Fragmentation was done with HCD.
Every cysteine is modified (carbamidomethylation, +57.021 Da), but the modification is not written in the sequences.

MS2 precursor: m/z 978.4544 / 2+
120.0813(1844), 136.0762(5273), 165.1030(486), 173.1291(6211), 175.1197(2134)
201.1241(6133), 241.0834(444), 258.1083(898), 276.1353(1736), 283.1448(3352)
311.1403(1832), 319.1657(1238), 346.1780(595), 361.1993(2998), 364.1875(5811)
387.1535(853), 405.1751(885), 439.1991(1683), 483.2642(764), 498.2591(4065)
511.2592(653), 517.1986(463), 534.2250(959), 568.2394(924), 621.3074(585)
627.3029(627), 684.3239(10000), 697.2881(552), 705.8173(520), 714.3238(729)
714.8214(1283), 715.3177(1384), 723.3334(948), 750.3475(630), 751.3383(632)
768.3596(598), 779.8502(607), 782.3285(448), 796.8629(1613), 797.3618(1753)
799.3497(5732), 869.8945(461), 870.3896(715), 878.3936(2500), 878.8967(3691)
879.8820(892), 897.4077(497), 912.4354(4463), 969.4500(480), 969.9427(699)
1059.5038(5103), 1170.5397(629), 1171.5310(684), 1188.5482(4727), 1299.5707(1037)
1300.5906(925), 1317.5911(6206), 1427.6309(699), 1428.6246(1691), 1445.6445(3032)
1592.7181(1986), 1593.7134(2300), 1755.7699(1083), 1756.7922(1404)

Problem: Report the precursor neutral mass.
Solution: It comes to 1954.894 Da, via (m/z − 1.00728) × 2.

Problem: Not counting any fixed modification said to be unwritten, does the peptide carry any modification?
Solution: No, there is none to report.

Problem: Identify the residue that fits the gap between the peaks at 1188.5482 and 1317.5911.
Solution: The step is 129.0429; glutamate (E) has residue mass 129.0426 and matches it.

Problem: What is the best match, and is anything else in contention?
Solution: TVYFQEEFLDGEHWR (confidence 99%)

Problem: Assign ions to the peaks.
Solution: 120.0813 is imm. F; 136.0762 is imm. Y; 173.1291 is a2; 175.1197 is y1; 201.1241 is b2; 258.1083 is int QE; 276.1353 is int FQ; 283.1448 is int YF-CO; 311.1403 is int YF; 346.1780 is b3-H2O; 361.1993 is y2; 364.1875 is b3; 387.1535 is int QEE; 405.1751 is int FQE; 439.1991 is int YFQ; 483.2642 is a4; 498.2591 is y3; 511.2592 is b4; 534.2250 is int FQEE; 568.2394 is int YFQE; 621.3074 is b5-H2O; 627.3029 is y4; 684.3239 is y5; 714.3238 is y11-H2O++; 714.8214 is y11-NH3++; 715.3177 is y11-NH3++ iso1; 723.3334 is y11++; 750.3475 is b6-H2O; 751.3383 is b6-NH3; 768.3596 is b6; 782.3285 is y6-NH3; 796.8629 is y12++; 797.3618 is y12++ iso1; 799.3497 is y6; 878.3936 is y13++; 878.8967 is y13++ iso1; 897.4077 is b7; 912.4354 is y7; 969.4500 is p-H2O++; 969.9427 is p-NH3++; 1059.5038 is y8; 1170.5397 is y9-H2O; 1171.5310 is y9-NH3; 1188.5482 is y9; 1299.5707 is y10-H2O; 1317.5911 is y10; 1427.6309 is y11-H2O; 1428.6246 is y11-NH3; 1445.6445 is y11; 1592.7181 is y12; 1593.7134 is y12 iso1; 1755.7699 is y13

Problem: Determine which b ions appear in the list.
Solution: b2, b3, b4, b6 and b7.

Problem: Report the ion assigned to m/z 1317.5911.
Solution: The peak at m/z 1317.5911 is y10: the last 10 residues (EEFLDGEHWR), charge 1+.

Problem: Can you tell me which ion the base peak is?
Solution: What appears at m/z 684.3239 is y5, namely the last 5 residues (GEHWR), charge 1+.